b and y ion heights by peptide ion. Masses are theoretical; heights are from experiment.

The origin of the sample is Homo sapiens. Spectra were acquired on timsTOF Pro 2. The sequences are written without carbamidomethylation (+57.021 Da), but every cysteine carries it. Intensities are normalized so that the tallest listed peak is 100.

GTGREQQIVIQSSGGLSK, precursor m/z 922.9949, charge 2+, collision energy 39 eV
404.250|47 y4
548.304|47 y6
635.336|100 y7
763.394|89 y8
876.479|56 y9
975.547|63 y10
1210.654|18 b11

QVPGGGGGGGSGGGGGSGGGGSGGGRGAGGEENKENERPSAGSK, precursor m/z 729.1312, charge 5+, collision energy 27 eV
228.134|100 b2
449.235|44 y5
601.810|91 y11^2
724.337|89 b10
811.369|50 b11
925.412|93 b13
1039.455|67 b15

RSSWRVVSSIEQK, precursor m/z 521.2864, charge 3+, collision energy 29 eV
275.171|24 y2
331.172|17 b3
337.180|30 b5^2
386.714|20 b6^2
404.214|13 y3
517.252|10 b4
523.281|47 b9^2
523.304|21 y9^2
579.823|42 b10^2
604.330|13 y5
644.344|100 b11^2
673.353|8 b5
691.362|15 y6
708.373|97 b12^2
790.430|15 y7
871.490|14 b7
1045.554|14 b9
1158.638|2 b10

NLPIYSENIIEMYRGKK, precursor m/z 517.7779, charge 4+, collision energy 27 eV
456.242|66 y7^2
512.784|74 y8^2
569.326|100 y9^2
601.334|85 b5
626.348|38 y10^2
651.394|12 y5
690.869|92 y11^2
734.385|37 y12^2
782.434|47 y6
815.917|61 y13^2
817.409|41 b7
872.459|55 y14^2
911.477|50 y7
931.452|17 b8
1024.561|78 y8

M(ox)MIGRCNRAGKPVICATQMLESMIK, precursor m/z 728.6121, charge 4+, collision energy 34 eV
478.269|55 y4
607.312|90 y5
646.313|70 b11^2
720.396|100 y6
744.373|65 b13^2
765.320|71 b6
800.915|70 b14^2
851.437|43 y7
880.931|91 b15^2
979.495|46 y8
1035.464|47 b8
1080.543|12 y9
1151.580|24 y10

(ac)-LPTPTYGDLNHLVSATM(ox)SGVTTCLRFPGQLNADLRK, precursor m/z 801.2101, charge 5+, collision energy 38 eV
303.214|68 y2
415.248|69 y7^2
416.298|81 y3
479.277|26 y8^2
531.325|67 y4
556.315|54 y10^2
602.362|97 y5
629.849|61 y11^2
707.899|22 y12^2
716.405|100 y6
764.441|41 y13^2
829.489|34 y7
844.457|36 y14^2
894.981|57 y15^2
945.504|58 y16^2
995.039|72 y17^2
1000.499|33 b9
1014.569|18 y9
1023.549|53 y18^2
1067.065|47 y19^2
1111.622|22 y10
1114.542|65 b10
1140.583|26 y20^2